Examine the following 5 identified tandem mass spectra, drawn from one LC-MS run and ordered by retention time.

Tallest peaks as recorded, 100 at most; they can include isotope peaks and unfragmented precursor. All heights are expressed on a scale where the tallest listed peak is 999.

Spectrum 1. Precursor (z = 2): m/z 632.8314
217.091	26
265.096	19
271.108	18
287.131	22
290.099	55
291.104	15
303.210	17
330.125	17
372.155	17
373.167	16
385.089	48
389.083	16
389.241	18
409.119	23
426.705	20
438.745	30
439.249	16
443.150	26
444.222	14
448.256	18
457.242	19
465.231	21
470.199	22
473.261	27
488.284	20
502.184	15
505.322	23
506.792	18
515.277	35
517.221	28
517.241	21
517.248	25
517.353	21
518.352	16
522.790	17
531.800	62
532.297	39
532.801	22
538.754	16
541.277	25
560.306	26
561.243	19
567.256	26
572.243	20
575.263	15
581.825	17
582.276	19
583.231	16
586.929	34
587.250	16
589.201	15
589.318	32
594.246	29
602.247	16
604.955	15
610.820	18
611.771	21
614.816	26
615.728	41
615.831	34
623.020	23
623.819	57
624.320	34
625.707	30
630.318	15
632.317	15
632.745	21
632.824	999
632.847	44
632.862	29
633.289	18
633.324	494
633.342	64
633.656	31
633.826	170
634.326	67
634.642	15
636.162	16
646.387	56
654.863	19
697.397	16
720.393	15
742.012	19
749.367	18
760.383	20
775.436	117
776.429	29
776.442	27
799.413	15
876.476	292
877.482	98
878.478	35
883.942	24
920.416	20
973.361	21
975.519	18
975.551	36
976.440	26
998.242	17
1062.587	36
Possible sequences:
#1 SDSVTEETLRK (90%)
Cleavages seen: 8 of 10
Protein: Carbamoyl-phosphate synthase [ammonia], mitochondrial (Cps1, Q8C196)
Precursor neutral mass: 1263.648 Da
Order not fixed by the main ion series: T8-L9, R10-K11
Assigned peaks: 632.824 -> precursor++, 876.476 -> y(7), 775.436 -> y(6), 877.482 -> y(7) 13C, 531.800 -> y(9)++, 623.819 -> precursor-H2O++, 646.387 -> y(5), 290.099 -> b(3), 532.297 -> y(9)++ 13C, 1062.587 -> y(9), 975.551 -> y(8), 878.478 -> y(7) 13C2, 624.320 -> precursor-H2O++ 13C, 589.318 -> y(10)++, 438.745 -> y(7)++, 776.442 -> y(6) 13C, 532.801 -> y(9)++ 13C2, 517.353 -> y(4), 488.284 -> y(8)++, 522.790 -> y(9)-H2O++, 303.210 -> y(2), 439.249 -> y(7)++ 13C, 291.104 -> b(3) 13C

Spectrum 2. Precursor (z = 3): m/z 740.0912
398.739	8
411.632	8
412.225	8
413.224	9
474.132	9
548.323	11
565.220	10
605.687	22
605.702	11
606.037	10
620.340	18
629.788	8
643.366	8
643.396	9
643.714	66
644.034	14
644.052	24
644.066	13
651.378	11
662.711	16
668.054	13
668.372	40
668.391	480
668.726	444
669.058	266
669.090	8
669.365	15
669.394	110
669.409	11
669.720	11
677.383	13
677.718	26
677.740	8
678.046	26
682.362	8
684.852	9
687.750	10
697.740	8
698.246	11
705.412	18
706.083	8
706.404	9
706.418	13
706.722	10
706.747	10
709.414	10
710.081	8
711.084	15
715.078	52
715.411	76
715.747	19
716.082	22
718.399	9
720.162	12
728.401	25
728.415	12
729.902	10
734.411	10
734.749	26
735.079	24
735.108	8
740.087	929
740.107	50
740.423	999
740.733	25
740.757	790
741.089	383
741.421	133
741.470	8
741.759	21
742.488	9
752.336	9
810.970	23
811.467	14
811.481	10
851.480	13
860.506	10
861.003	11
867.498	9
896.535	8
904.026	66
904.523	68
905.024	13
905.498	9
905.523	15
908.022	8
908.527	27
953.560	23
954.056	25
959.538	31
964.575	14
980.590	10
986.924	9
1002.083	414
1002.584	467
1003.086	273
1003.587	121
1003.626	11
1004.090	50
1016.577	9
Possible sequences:
#1 SQPVSVKERIDNKRHAALLG (90%)
Cleavages seen: 6 of 19
Protein: Propionyl-CoA carboxylase beta chain, mitochondrial (Pccb, Q99MN9)
Precursor neutral mass: 2217.252 Da
Order not fixed by the main ion series: S1-Q2, K7-D11, N12-G20
Assigned peaks: 740.423 -> precursor+++ 13C, 740.087 -> precursor+++, 740.757 -> precursor+++ 13C2, 668.391 -> y(18)+++, 1002.584 -> y(18)++ 13C, 668.726 -> y(18)+++ 13C, 1002.083 -> y(18)++, 741.089 -> precursor+++ 13C3, 1003.086 -> y(18)++ 13C2, 669.058 -> y(18)+++ 13C2, 1003.587 -> y(18)++ 13C3, 669.394 -> y(18)+++ 13C3, 904.523 -> y(16)++ 13C, 904.026 -> y(16)++, 734.749 -> precursor-NH3+++ 13C, 954.056 -> y(17)++ 13C, 735.079 -> precursor-NH3+++ 13C2, 810.970 -> y(14)++, 953.560 -> y(17)++, 620.340 -> b(11)++, 905.523 -> y(16)++ 13C3, 811.467 -> y(14)++ 13C, 905.024 -> y(16)++ 13C2, 861.003 -> y(15)++ 13C, 734.411 -> precursor-NH3+++, 860.506 -> y(15)++, 412.225 -> b(4)

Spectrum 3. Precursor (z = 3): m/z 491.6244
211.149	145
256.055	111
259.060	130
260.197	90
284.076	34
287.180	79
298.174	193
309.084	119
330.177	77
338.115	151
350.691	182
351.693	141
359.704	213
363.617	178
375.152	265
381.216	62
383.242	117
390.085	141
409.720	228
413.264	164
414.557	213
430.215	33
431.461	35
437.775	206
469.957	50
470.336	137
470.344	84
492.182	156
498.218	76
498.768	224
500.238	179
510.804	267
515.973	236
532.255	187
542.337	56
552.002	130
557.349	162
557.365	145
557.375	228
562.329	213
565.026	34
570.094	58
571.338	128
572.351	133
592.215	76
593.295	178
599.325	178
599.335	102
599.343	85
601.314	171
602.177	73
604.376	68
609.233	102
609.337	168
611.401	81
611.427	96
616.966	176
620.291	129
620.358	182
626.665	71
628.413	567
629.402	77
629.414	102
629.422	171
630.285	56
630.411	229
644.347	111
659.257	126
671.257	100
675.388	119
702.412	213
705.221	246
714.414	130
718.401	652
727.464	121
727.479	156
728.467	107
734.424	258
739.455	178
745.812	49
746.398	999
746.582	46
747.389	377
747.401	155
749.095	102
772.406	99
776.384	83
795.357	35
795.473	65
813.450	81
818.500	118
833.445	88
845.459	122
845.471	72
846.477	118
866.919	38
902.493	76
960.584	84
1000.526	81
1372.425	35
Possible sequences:
#1 GGIRGTGFVASPLLK (90%)
Cleavages seen: 6 of 14
Protein: Arylsulfatase B (Arsb, P50429)
Precursor neutral mass: 1471.851 Da
Order not fixed by the main ion series: G1-G7, P12-L13, L14-K15
Assigned peaks: 746.398 -> b(8), 718.401 -> a(8), 628.413 -> y(6), 437.775 -> y(8)++, 599.325 -> b(7), 629.422 -> y(6) 13C, 747.401 -> b(8) 13C, 557.365 -> y(5), 470.336 -> y(4), 845.459 -> b(9), 727.464 -> y(7), 728.467 -> y(7) 13C, 629.414 -> y(6) 13C, 260.197 -> y(2)

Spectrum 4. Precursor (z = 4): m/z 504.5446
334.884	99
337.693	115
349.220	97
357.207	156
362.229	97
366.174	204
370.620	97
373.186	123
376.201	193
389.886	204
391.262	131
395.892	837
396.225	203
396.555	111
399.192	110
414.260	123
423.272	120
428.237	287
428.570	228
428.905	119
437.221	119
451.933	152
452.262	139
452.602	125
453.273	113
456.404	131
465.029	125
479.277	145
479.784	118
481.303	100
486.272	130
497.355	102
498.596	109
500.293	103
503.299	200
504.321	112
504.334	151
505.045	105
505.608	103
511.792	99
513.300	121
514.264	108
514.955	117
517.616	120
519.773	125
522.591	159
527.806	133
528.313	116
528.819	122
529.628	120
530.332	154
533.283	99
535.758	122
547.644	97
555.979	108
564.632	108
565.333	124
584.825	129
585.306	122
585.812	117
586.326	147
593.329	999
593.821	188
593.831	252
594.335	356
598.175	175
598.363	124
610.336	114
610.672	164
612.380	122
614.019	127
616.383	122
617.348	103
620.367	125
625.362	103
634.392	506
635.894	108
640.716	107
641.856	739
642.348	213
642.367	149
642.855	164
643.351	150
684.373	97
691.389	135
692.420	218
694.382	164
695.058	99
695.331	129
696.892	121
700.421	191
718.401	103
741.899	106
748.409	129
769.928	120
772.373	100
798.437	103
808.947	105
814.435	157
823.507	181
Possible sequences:
#1 DLHAHKLRVDPVNFKLL (99%)
Cleavages seen: 8 of 16
Precursor neutral mass: 2014.149 Da
Order not fixed by the main ion series: D1-H3, K6-R8, V9-D10, F14-L17
Assigned peaks: 593.329 -> b(10)++, 395.892 -> b(10)+++, 641.856 -> b(11)++, 634.392 -> y(5), 594.335 -> b(10)++ 13C2, 428.237 -> b(11)+++, 593.831 -> b(10)++ 13C, 428.570 -> b(11)+++ 13C, 366.174 -> b(3), 396.225 -> b(10)+++ 13C, 503.299 -> internal NFKL, 691.389 -> b(12)++, 486.272 -> b(8)++, 584.825 -> b(10)-NH3++, 748.409 -> b(13)++, 428.905 -> b(11)+++ 13C2, 437.221 -> b(4), 500.293 -> precursor-NH3++++, 798.437 -> b(7)-NH3, 497.355 -> internal KLRV, 481.303 -> y(12)+++

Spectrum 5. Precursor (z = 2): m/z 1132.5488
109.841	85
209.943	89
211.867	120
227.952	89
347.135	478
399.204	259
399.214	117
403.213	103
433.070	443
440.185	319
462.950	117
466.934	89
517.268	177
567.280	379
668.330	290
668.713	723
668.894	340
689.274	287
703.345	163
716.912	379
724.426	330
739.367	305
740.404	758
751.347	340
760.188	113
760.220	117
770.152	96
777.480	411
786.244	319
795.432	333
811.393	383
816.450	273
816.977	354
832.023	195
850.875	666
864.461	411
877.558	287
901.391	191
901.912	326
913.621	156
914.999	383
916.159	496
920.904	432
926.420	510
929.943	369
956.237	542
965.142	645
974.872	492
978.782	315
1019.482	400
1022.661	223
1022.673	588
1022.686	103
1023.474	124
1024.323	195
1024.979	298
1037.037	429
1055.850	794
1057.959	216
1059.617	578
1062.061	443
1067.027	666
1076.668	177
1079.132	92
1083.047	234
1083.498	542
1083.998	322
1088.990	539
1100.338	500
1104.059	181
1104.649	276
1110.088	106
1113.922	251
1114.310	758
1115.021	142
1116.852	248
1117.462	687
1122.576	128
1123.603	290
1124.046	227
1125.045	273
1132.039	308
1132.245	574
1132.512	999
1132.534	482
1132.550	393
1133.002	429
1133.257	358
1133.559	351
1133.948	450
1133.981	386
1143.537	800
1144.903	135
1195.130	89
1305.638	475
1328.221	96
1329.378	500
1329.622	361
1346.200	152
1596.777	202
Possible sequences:
#1 ANNVPATPVAWPSQEGQNPSLS (90%)
Cleavages seen: 9 of 21
Protein: Carbamoyl-phosphate synthase [ammonia], mitochondrial (Cps1, Q8C196)
Precursor neutral mass: 2263.083 Da
Order not fixed by the main ion series: A1-V4, P5-A6, P8-V9, P12-S13, Q14-Q17, P19-S22
Assigned peaks: 1143.537 -> y(11), 1305.638 -> b(13), 864.461 -> b(9), 1132.550 -> precursor++, 567.280 -> b(6), 1329.622 -> y(12), 668.330 -> b(7), 399.204 -> b(4), 1124.046 -> precursor-NH3++, 1596.777 -> y(15), 517.268 -> y(5), 403.213 -> y(4)

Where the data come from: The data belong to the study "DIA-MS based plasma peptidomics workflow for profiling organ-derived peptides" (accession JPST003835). Species of origin: Mus musculus. Recorded for this sample: material: liver; extract: endogenous peptide extract. A protease was not used on the sample before the peptides were measured. Tandem mass spectra were obtained on timsTOF HT.